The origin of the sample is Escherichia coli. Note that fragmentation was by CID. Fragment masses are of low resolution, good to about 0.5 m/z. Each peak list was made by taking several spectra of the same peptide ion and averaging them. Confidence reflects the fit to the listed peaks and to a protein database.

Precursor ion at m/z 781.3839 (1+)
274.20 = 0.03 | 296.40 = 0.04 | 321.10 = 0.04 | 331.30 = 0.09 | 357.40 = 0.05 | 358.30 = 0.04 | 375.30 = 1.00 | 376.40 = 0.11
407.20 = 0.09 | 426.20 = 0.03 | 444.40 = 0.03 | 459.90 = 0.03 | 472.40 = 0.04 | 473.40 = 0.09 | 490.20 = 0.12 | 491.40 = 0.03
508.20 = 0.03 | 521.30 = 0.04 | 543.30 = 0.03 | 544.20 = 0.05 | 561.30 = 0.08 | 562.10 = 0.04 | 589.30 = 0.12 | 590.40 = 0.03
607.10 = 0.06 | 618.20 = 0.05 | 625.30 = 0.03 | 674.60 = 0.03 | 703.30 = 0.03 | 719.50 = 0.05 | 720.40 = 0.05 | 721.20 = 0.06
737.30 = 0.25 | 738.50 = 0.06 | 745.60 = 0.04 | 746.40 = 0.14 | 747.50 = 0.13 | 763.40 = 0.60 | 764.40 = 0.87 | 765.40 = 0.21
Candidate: YGADTVR - 0.99
Mods: none; Elemental formula: C33H52N10O12; Calculated monoisotopic mass: 780.3766 Da; Matched intensity: 62%; Bond coverage: 2 of 6; Taxon: Escherichia coli
Explained peaks: 375.30 [y3], 561.30 [y5], 407.20 [b4], 589.30 [b6-H2O], 490.20 [y4 or b5-H2O], 763.40 [parent-H2O], 764.40 [parent-NH3], 376.40 [y3+i], 590.40 [b6-H2O+i]